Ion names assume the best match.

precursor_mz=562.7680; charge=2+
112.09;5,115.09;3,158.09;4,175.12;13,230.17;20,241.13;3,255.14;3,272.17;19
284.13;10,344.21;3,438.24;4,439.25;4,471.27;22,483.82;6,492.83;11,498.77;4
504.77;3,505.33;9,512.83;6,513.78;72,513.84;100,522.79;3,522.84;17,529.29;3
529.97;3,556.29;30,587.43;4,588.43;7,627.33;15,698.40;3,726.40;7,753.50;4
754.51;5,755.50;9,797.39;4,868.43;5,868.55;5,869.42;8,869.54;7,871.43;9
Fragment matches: 175.12 y_1, 344.21 b_2, 556.29 b_4, 627.33 b_5, 726.40 b_6, 158.09 y_1-NH3, 471.27 y_5-H3PO4, 698.40 a_6, 513.78 precursor-H3PO4++, 112.09 R-NH3 immonium, 230.17 cleaved tag
First choice: (tmt)-GGPDAVGS(ph)R (99%)
Mods: a TMT 6/10/11-plex tag on the N-terminus and phosphorylation on S8 | Calculated mass: 1123.5226 Da | Share of listed intensity explained: 41% | Cleavages seen: 5 of 8 | From protein: Uncharacterized protein (CHLRE_01g025400v5, A0A2K3E6E5) | Organism: Chlamydomonas reinhardtii | Stretches of unproven order: G1-G2, P3-D4, G7-S8

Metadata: Species: Chlamydomonas reinhardtii. Sample details: method: TMT 6-plex, Q Exactive Plus. Digestion enzyme: trypsin. Fragmentation mode: HCD.